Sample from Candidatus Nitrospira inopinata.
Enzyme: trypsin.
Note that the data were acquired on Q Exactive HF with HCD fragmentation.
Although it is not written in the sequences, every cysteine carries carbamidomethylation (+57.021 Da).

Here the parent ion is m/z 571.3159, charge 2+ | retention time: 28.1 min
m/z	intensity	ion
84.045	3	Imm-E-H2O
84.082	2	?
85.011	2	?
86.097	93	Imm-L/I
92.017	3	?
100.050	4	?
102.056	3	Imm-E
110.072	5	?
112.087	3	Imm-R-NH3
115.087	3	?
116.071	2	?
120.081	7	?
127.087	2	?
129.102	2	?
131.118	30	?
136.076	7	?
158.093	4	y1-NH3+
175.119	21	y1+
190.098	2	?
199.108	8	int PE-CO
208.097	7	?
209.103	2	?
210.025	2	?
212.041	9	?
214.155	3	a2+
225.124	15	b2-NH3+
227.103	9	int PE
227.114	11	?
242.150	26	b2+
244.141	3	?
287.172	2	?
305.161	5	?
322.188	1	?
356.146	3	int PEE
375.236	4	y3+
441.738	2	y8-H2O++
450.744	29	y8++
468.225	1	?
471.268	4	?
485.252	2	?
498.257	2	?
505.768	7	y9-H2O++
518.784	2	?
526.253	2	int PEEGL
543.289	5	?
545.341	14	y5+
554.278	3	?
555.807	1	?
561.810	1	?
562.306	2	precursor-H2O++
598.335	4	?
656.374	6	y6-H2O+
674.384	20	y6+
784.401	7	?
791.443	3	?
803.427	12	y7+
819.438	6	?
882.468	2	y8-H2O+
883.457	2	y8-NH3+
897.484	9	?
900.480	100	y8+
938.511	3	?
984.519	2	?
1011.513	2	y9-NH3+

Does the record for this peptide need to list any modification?
No modifications to list.

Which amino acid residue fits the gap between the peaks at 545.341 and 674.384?
The separation is 129.043, consistent with glutamate (E) at residue mass 129.043.

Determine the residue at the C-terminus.
Arginine, written R.

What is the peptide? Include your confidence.
IQPEEGLSLR
Certainty: high, 99%

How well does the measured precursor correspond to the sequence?
The error is +2.9 ppm, given a calculated m/z of 571.3142.

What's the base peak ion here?
That's y8+ at m/z 900.480, in other words the last 8 residues (PEEGLSLR), charge 1+.

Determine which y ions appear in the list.
y1, y3, y5, y6, y7 and y8.